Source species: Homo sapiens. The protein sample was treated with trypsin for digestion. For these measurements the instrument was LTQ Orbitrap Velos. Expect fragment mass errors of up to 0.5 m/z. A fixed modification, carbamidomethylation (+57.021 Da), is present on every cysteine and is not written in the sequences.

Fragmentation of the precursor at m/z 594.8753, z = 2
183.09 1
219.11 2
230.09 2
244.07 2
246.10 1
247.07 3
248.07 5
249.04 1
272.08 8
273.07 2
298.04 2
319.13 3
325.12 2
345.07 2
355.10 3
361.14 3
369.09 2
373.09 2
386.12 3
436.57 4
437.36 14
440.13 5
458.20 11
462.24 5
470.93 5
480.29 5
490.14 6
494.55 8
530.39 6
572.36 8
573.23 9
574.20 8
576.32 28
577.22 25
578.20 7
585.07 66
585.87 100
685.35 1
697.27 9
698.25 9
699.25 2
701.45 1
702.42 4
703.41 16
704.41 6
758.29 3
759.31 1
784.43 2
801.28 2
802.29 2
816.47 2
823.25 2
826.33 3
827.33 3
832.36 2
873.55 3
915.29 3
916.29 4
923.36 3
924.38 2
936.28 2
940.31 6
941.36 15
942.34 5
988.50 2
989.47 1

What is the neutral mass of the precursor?
Evaluating 2 × (m/z − 1.00728) gives 1187.736 Da.

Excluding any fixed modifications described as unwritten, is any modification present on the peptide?
Yes. The peptide carries the following: a SILAC label on K7 and a SILAC label on K11.

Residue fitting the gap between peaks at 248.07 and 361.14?
The distance between the peaks is 113.07, which fits the residue mass of leucine or isoleucine (L/I), 113.08.

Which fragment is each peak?
  248.07 y2
  345.07 a4
  355.10 b4-H2O
  361.14 y3
  437.36 y8^2+
  440.13 y4-H2O
  458.20 y4
  494.55 y9^2+
  530.39 y10^2+
  572.36 y5-H2O
  573.23 y5-NH3
  585.87 precursor-H2O^2+
  703.41 y6
  704.41 y6 13C
  873.55 y8
  923.36 b9-H2O
  941.36 b9
  942.34 b9 13C
  988.50 y9
  989.47 y9 13C

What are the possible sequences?
EADGILK[Label:2H(4)]PLPK[Label:2H(4)]
Chance of being right: 99%
Alternative assignments: none close

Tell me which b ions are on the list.
b9.